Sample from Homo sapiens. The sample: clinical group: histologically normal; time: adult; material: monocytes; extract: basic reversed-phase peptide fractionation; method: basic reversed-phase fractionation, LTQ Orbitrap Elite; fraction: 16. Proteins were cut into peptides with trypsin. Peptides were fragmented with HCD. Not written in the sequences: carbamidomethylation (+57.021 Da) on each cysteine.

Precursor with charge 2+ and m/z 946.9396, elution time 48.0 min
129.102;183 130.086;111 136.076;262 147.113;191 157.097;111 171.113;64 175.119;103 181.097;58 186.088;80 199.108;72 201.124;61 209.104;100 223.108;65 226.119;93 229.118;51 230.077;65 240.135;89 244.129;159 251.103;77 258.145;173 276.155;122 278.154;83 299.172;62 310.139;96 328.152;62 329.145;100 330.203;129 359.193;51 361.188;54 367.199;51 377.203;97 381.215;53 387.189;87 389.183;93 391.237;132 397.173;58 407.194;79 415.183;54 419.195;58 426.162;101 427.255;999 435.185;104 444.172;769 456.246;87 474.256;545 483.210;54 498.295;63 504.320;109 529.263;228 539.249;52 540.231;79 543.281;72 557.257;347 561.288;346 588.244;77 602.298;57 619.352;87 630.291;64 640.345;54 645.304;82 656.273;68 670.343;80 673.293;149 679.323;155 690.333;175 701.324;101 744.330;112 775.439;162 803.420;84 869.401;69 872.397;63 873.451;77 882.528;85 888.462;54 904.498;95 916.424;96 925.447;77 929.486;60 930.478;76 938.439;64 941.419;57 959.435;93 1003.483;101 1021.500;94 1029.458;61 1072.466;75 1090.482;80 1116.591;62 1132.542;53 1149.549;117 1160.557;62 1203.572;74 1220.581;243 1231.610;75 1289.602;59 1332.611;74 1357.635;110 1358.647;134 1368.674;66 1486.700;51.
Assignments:
147.113 y1
276.155 y2
377.203 y3
474.256 y4
561.288 y5
690.333 y6
803.420 y7
1021.500 y9
1149.549 y10
1220.581 y11
1357.635 y12
679.323 y12^2
1486.700 y13
157.097 b1
244.129 b2
407.194 b3
673.293 b5
744.330 b6
872.397 b7
959.435 b8
1332.611 b11
130.086 y1-17
258.145 y2-18
359.193 y3-18
456.246 y4-18
543.281 y5-18
1003.483 y9-18
1203.572 y11-17
226.119 b2-18
389.183 b3-18
941.419 b8-18
1072.466 b9-18
129.102 a1
645.304 a5
938.439 precursor-17^2
171.113 internal-PT-28
181.097 internal-PT-18
199.108 internal-PT
209.104 internal-HA
223.108 internal-SY-28
251.103 internal-SY
310.139 internal-PTE-18
328.152 internal-PTE
415.183 internal-ESPT
136.076 imm Y
1358.647 y12 iso1
Potential peptides: {"(carb)-LSYEHAQSMIESPTEK": 0.99}
Mods: carbamylation on the N-terminus; Molecular formula: C80H125N21O30S; Explained intensity: 47%; Cleavages seen: 15 of 15; Protein: DIS3-like exonuclease 2 (DIS3L2, Q8IYB7); Residues: 492-507; Observed mass: 1891.865 Da